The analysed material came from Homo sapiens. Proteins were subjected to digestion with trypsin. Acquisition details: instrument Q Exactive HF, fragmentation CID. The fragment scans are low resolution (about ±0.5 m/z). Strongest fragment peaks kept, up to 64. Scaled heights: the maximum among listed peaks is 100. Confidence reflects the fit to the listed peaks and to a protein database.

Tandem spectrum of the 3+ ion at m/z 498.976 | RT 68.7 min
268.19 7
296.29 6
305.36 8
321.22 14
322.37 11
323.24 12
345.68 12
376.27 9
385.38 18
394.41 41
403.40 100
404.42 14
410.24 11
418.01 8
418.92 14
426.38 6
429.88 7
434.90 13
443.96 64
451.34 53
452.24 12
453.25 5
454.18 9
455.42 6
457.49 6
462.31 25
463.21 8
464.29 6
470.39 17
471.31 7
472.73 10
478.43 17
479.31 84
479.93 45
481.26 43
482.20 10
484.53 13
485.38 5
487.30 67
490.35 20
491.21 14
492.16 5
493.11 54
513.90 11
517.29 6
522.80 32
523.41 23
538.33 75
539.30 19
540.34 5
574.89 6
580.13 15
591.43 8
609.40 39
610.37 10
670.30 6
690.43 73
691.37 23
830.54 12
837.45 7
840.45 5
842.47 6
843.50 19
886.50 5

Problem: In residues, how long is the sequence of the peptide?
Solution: Peptide length = 9 residues.

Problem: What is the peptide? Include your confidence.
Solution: [TMTpro]-VQGTPVASK[TMTpro] (99%)

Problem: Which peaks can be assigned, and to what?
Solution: 305.36 = y3 2+; 345.68 = b4 2+ or y4-H2O 2+; 376.27 = a1; 385.38 = b5-H2O 2+; 394.41 = b5 2+; 403.40 = y5 2+; 434.90 = b6-H2O 2+; 443.96 = b6 2+; 451.34 = y1; 452.24 = y1 isotope; 454.18 = y6 2+; 470.39 = b7-H2O 2+; 479.31 = b7 2+; 493.11 = prec-H2O 3+; 513.90 = b8-H2O 2+; 522.80 = b8 2+; 538.33 = y2; 539.30 = y2 isotope; 591.43 = y3-H2O; 609.40 = y3; 610.37 = y3 isotope; 690.43 = b4; 691.37 = b4 isotope; 886.50 = b6

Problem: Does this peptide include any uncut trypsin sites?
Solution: No site was missed.

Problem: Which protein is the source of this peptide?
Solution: Dimethyladenosine transferase (DIMT1, Q9UNQ2), residues 98 to 106.

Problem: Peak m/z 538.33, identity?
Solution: Identity of m/z 538.33: y2 - the last 2 residues (SK), charge 1+.

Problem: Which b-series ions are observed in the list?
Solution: b4, b5, b6, b7 and b8.